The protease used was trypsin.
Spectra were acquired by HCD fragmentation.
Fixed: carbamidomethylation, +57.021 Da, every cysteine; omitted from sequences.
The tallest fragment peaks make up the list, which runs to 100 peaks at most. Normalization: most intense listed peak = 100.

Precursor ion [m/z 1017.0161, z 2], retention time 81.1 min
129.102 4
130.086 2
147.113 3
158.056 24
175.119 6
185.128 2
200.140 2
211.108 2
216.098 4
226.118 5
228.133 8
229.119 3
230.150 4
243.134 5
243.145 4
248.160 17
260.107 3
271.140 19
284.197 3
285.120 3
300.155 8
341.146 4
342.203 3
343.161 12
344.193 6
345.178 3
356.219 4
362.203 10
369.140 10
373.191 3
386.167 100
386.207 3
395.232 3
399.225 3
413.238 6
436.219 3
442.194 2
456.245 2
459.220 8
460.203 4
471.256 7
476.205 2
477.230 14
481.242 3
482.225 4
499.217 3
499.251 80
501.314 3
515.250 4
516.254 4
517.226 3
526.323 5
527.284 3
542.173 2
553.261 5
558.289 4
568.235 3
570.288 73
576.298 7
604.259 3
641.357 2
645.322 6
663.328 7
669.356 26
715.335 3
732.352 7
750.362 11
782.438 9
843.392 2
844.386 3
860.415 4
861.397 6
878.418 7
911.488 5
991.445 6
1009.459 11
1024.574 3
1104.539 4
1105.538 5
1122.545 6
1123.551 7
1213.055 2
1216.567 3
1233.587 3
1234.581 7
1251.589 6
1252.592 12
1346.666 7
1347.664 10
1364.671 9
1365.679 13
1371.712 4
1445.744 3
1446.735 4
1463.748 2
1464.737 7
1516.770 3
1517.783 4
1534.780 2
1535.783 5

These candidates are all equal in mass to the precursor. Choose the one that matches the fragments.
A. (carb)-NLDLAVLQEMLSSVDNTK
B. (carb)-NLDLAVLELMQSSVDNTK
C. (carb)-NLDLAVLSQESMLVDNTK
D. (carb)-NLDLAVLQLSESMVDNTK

Option B, (carb)-NLDLAVLELMQSSVDNTK. b and y ions that find a matching peak: 19 for A, 23 for B, 16 for C and 17 for D.

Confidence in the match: 99%
Fragment ions:
y1-18 129.102
y1-17 130.086
y1 147.113
b1 158.056
internal-LA 185.128
internal-QS 216.098
internal-LD 229.119
y2-18 230.150
internal-LE 243.134
a2 243.145
y2 248.160
internal-MQ 260.107
b2 271.140
internal-LAV 284.197
internal-DLA 300.155
internal-LDL 342.203
y3-18 344.193
y3-17 345.178
internal-LEL 356.219
y3 362.203
b3-17 369.140
internal-LMQ 373.191
b3 386.167
internal-DLAV 399.225
internal-LDLA 413.238
y4-18 459.220
y4-17 460.203
a4 471.256
y4 477.230
b4-18 481.242
b4-17 482.225
b4 499.251
b5-17 553.261
y5-18 558.289
b5 570.288
y5 576.298
a6 641.357
y6-18 645.322
y6 663.328
b6 669.356
y7-18 732.352
y7 750.362
b7 782.438
y8-18 860.415
y8-17 861.397
y8 878.418
b8 911.488
y9-18 991.445
y9 1009.459
b9 1024.574
y10-18 1104.539
y10-18+i 1105.538
y10 1122.545
y10+i 1123.551
y11-18 1233.587
y11 1251.589
y12-18 1346.666
y12-18+i 1347.664
y12 1364.671
y12+i 1365.679
y13 1463.748
y14-18 1516.770
y14-18+i 1517.783
y14 1534.780